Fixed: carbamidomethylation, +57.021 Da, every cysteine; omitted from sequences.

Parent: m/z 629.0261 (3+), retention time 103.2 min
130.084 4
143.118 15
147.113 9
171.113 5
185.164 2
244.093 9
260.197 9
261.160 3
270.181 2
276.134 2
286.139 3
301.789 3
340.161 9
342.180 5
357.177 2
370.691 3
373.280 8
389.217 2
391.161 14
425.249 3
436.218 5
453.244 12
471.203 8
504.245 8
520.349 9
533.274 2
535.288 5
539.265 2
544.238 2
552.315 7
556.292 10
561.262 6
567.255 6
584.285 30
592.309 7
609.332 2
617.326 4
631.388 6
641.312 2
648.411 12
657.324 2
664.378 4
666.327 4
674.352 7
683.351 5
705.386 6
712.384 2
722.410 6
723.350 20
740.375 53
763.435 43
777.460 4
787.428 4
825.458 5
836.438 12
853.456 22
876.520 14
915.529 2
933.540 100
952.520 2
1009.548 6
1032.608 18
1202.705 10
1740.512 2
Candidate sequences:
  MPAGNIVGLVGIDQFLLK 0.99
PTMs: none | Explained intensity: 84% | Protein: Elongation factor 2 (SMACR_00852, A0A8S9A7J5) | Position in protein: 449-466 | Order not shown by the fragments: M1-N5
Identified fragments: y1-NH3 at 130.084, int(GL-CO) at 143.118, y1 at 147.113, int(GL) at 171.113, int(DQ) at 244.093, y2 at 260.197, int(FL) at 261.160, int(IVG) at 270.181, int(QF) at 276.134, int(GID) at 286.139, int(PAGN) at 340.161, int(IDQ) at 357.177, y3 at 373.280, int(QFL) at 389.217, int(DQF) at 391.161, int(PAGNI) at 453.244, b5 at 471.203, int(IDQF) at 504.245, y4 at 520.349, int(PAGNIV) at 552.315, a6 at 556.292, b6-NH3 at 567.255, b6 at 584.285, y5 at 648.411, b7-NH3 at 666.327, b7 at 683.351, a8 at 712.384, b8-NH3 at 723.350, b8 at 740.375, y6 at 763.435, b9-NH3 at 836.438, b9 at 853.456, y7 at 876.520, y8-H2O at 915.529, y8 at 933.540, b10 at 952.520, b11 at 1009.548, y9 at 1032.608, y11 at 1202.705

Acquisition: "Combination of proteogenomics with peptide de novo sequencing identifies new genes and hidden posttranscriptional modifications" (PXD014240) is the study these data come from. Material from Sordaria macrospora was analysed. The sample: strain: R19027 (wild type); genotype: wild type; genome: PRJNA391581; material: mycelium; time: 7 days; medium: BMM liquid medium; method: trypsin digestion, pH 8. Proteins were subjected to digestion with trypsin.